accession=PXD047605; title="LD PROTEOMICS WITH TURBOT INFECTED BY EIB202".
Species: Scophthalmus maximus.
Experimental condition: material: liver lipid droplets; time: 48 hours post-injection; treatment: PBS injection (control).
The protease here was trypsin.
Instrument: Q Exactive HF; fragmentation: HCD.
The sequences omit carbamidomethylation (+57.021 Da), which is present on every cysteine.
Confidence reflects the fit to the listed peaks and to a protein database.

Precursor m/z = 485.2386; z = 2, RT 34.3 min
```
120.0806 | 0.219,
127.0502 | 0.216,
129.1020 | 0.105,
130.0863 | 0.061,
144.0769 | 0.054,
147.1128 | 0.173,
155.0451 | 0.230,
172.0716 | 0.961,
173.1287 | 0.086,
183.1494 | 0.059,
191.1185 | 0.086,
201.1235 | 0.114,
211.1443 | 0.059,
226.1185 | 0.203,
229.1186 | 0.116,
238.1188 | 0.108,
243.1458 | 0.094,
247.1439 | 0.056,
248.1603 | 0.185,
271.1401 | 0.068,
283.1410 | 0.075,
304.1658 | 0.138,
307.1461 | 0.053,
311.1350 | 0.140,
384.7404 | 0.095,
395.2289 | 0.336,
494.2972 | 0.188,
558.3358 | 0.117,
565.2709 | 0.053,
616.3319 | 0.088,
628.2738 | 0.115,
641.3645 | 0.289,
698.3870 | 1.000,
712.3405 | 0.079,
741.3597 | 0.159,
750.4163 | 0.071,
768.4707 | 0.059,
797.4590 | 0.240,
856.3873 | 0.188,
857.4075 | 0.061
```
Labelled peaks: {"y1": 147.11, "y2": 307.15, "y5": 628.27, "y6": 741.36, "y7": 856.39, "b2": 229.12, "y1-H2O": 129.10, "y1-NH3": 130.09, "a2": 201.12, "imm(F)": 120.08}
Matches: {"IDLSSFCK": "99%"}
Elemental formula: C42H68N10O14S; Monoisotopic mass: 968.4637 Da; Matched intensity: 19%; Bond coverage: 5 of 7; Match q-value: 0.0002; Measured neutral mass: 968.463 Da
Probable co-eluting peptide: GNVGFVFTK (2+), giving b2 172.07, y2 248.16, b3 271.14, y3 395.23, y4 494.30, y5 641.36, y6 698.39, y7 797.46